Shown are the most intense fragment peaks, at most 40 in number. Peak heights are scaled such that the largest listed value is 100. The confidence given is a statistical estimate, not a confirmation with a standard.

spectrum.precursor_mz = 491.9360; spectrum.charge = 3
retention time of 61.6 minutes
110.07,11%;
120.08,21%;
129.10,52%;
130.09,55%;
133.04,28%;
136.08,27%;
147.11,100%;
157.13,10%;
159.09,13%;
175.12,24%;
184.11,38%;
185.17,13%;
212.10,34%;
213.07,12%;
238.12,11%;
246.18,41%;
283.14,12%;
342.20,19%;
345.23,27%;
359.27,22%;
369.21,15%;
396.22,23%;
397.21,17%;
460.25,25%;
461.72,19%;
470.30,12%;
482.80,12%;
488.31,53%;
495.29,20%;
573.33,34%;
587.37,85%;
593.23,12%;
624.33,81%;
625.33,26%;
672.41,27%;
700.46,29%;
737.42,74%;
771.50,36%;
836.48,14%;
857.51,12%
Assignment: C[+57.0215]PLM[+15.9949]VK[+57.0215]VLDAVR, doubtful
Fragment matches: a1+ at 133.04 | y1+ at 175.12 | y3+ at 345.23 | y4+ at 460.25 | y5+ at 573.33 | y6+ at 672.41 | y7+ at 857.51

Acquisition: The sample under study is from Homo sapiens. Conditions of this sample: material: wound fluid; clinical group: fingertip amputation wound; treatment: silicone finger cap. Digestion protease: trypsin. The instrument used was Q Exactive HF.